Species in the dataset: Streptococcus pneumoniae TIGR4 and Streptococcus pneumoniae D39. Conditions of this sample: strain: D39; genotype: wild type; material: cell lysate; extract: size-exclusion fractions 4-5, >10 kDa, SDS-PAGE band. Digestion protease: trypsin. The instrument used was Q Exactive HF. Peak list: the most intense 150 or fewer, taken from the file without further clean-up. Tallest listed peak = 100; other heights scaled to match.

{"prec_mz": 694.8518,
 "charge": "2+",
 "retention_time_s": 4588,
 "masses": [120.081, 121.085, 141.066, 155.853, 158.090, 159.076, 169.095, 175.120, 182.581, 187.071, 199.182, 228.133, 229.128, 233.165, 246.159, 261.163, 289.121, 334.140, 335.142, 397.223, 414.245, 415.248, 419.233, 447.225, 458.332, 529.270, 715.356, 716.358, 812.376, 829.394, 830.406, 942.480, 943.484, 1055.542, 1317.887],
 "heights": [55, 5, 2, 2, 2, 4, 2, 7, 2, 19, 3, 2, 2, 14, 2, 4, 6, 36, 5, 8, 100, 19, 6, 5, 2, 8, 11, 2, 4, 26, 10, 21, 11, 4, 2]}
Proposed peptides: {"GEFIINWDPAAR": "firm, 99%"}
PTMs: none | Precursor mass error: +0.4 ppm | Bonds covered: 9 of 11 | Source protein: Valine--tRNA ligase (valS, Q97S45) | Protein positions: 172-183
Peak annotations: 175.120 y1 | 246.159 y2 | 414.245 y4 | 529.270 y5 | 715.356 y6 | 829.394 y7 | 942.480 y8 | 187.071 b2 | 334.140 b3 | 447.225 b4 | 158.090 y1-17 | 229.128 y2-17 | 397.223 y4-17 | 812.376 y7-17 | 159.076 a2 | 419.233 a4 | 228.133 IN internal | 120.081 immonium F | 121.085 immonium F iso1 | 335.142 b3 iso1 | 415.248 y4 iso1 | 716.358 y6 iso1 | 943.484 y8 iso1